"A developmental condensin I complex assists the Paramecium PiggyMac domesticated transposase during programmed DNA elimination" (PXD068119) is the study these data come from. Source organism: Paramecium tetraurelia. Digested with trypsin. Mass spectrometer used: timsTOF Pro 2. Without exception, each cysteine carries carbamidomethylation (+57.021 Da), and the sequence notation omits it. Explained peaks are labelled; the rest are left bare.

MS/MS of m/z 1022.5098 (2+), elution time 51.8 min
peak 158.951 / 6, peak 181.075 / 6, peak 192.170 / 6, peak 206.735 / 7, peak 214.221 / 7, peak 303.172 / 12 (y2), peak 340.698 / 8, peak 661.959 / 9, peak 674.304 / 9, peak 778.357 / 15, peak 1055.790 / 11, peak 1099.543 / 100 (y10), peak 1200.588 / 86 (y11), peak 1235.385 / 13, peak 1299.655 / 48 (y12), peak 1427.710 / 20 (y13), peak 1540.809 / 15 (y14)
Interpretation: IGM[Oxidation]DALQVTPISQANADQR, 90%
Elemental formula: C84H142N26O31S | Cleavages seen: 6 of 18 | Order not shown by the fragments: I1-A5, P10-D17, Q18-R19